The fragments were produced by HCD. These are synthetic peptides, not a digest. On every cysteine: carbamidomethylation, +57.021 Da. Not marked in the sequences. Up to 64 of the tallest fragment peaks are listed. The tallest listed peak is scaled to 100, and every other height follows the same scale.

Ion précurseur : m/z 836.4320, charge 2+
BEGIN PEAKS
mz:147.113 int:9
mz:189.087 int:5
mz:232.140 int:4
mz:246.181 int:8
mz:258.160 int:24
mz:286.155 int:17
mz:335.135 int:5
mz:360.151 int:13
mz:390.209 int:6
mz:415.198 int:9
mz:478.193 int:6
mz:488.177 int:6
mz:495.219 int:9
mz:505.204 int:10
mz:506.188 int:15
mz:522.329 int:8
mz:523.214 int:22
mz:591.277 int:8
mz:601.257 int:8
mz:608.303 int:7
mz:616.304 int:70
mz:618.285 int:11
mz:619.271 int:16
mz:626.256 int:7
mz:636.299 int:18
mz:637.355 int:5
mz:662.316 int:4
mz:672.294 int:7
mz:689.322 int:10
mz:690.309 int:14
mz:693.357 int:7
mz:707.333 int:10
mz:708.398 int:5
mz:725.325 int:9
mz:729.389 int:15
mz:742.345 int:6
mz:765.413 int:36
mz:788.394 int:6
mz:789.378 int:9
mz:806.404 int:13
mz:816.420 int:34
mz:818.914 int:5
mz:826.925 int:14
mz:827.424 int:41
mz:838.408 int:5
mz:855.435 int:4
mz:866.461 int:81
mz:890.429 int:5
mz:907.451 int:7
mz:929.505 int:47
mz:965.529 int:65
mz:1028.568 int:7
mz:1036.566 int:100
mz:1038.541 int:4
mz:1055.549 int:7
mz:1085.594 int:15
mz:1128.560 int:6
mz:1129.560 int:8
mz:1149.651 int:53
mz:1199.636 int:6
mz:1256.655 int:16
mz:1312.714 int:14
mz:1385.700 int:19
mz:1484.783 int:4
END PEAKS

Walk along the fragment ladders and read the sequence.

Neutral precursor mass: 1670.849 Da, from m/z 836.4320 at charge 2+.

y-ion series, C-terminus onward, starting at 19.018 (water plus a proton):
y1 147.113: +128.095 = K
y2 246.181: +99.068 = V
y4 522.329: +276.148 = possibly L/I + Y
y5 637.355: +115.026 = D
y6 708.398: +71.043 = A
y7 765.413: +57.015 = G
y8 866.461: +101.048 = T
y9 965.529: +99.068 = V
y10 1036.566: +71.037 = A
y11 1149.651: +113.085 = L/I
y12 1312.714: +163.063 = Y
Remainder from the last y ion to MH+: 359.14 = a stretch of undetermined residues

b series (read from the N-terminus; start 1.007, a proton):
b2 189.087: +188.080 = possibly G + M, or S + T
b4 360.151: +171.064 = possibly G + N
b5 523.214: +163.063 = Y
b6 636.299: +113.085 = L/I
b7 707.333: +71.034 = A
b8 806.404: +99.071 = V
b9 907.451: +101.047 = T

The steps fix <gap 188.080><gap 171.064>YLAVTGAD<gap 276.148>VK, where a mass stands for residues that they leave open. L stands for leucine or isoleucine, which have the same mass.

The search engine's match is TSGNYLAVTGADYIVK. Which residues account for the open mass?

188.080 = TS (calculated 188.080)
171.064 = GN (calculated 171.064)
276.148 = YI (calculated 276.147)
Its calculated mass is 1670.852 Da, and the precursor gives 1670.849.

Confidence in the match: almost certain
Peaks accounted for:
y1: 147.113
b2: 189.087
y2: 246.181
GNY internal: 335.135
b4: 360.151
a5: 495.219
b5-H2O: 505.204
b5-NH3: 506.188
y4: 522.329
b5: 523.214
a6: 608.303
b6-H2O: 618.285
b6-NH3: 619.271
b6: 636.299
y5: 637.355
b7-H2O: 689.322
b7-NH3: 690.309
b7: 707.333
y6: 708.398
y7: 765.413
b8-H2O: 788.394
b8-NH3: 789.378
b8: 806.404
precursor-H2O++: 827.424
y8: 866.461
b9-NH3: 890.429
b9: 907.451
y9: 965.529
y10: 1036.566
y11: 1149.651
y12: 1312.714